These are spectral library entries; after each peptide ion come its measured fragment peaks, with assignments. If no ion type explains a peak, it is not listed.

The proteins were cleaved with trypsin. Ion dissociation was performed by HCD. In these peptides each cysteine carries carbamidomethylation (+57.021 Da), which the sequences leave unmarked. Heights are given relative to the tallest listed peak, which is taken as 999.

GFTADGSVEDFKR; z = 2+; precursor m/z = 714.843
1224.583: 252 [y11]; 1123.538: 558 [y10]
1052.502: 999 [y9]; 1034.492: 128 [y9-H2O]
937.476: 914 [y8]; 880.456: 267 [y7]
793.423: 358 [y6]; 694.353: 404 [y5]
612.798: 353 [y11++]; 603.790: 132 [y11-H2O++]
565.314: 170 [y4]; 562.271: 269 [y10++]
526.758: 118 [y9++]; 474.196: 118 [b5-H2O]
469.241: 117 [y8++]; 450.283: 290 [y3]
359.172: 186 [b4-H2O]; 306.144: 394 [b3]
288.136: 407 [b3-H2O]; 229.117: 200 [VE internal]
205.097: 445 [b2]; 201.123: 471 [VE-CO internal]
187.071: 119 [AD internal]; 177.102: 573 [a2]
175.119: 519 [y1]; 173.092: 213 [TA internal]
145.097: 189 [TA-CO internal]; 120.081: 658 [imm F]
Certainty: firm

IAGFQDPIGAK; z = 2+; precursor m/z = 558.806
1003.524: 505 [y10]; 932.483: 999 [y9]
875.455: 143 [y8]; 728.390: 268 [y7]
711.367: 191 [y7-NH3]; 600.332: 214 [y6]
485.307: 796 [y5]; 454.227: 35 [QDPI internal]
438.235: 37 [y8++]; 339.202: 55 [PIGA internal]
276.135: 62 [FQ internal]; 275.170: 186 [y3]
244.091: 46 [QD internal]; 242.149: 184 [b3]
218.150: 45 [y2]; 205.096: 41 [GF internal]
201.123: 122 [y2-NH3]; 185.128: 473 [b2]
177.102: 179 [GF-CO internal]; 157.133: 697 [a2]
147.112: 114 [y1]; 130.086: 35 [y1-NH3]
129.102: 137 [y1-H2O]; 120.081: 240 [imm F]
Certainty: firm

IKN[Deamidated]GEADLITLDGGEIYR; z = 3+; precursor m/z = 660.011
1056.553: 89 [b10]; 1038.548: 104 [b10-H2O]
1023.509: 491 [y9]; 1005.502: 60 [y9-H2O]
955.508: 132 [b9]; 922.462: 328 [y8]
904.458: 23 [y8-H2O]; 842.427: 349 [b8]
824.416: 60 [b8-H2O]; 814.428: 20 [a8]
809.379: 999 [y7]; 791.369: 54 [y7-H2O]
729.341: 163 [b7]; 694.353: 734 [y6]
637.332: 144 [y5]; 580.308: 58 [y4]
451.267: 119 [y3]; 421.720: 22 [b8++]
338.182: 52 [y2]; 330.166: 79 [TLD internal]
321.154: 23 [y2-NH3]; 242.186: 69 [b2]
229.119: 57 [DL internal]; 215.139: 165 [IT internal]
201.123: 70 [DL-CO internal]; 199.108: 29 [b4-NH3++]
197.128: 26 [IT-H2O internal]; 187.144: 275 [IT-CO internal]
187.071: 28 [GE internal]; 175.119: 92 [y1]
136.075: 49 [imm Y]
Certainty: good

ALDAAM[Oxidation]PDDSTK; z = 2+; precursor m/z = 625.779
1066.434: 366 [y10]; 1002.437: 237 [y10-CH4SO]
951.407: 149 [y9]; 887.405: 128 [y9-CH4SO]
880.369: 187 [y8]; 816.370: 162 [y8-CH4SO]
809.338: 221 [y7]; 745.335: 116 [y7-CH4SO]
662.300: 999 [y6]; 450.219: 158 [y4]
442.229: 55 [b5]; 300.155: 298 [b3]
258.110: 165 [DAA internal]; 185.128: 334 [b2]
157.134: 671 [a2]; 147.113: 178 [y1]
130.087: 50 [y1-NH3]; 129.103: 221 [y1-H2O]
Certainty: firm

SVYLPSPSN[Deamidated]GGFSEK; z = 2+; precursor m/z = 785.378
1107.493: 999 [y11]; 1089.483: 182 [y11-H2O]
1010.441: 159 [y10]; 923.410: 402 [y9]
776.865: 103 [p-NH3++]; 624.299: 254 [y6]
610.791: 81 [y12++]; 554.255: 106 [y11++]
462.209: 133 [y9++]; 350.171: 835 [b3]
187.108: 348 [b2]; 159.113: 158 [a2]
147.113: 205 [y1]; 136.076: 786 [imm Y]
130.086: 84 [y1-NH3]; 129.102: 364 [y1-H2O]
120.081: 275 [imm F]
Certainty: good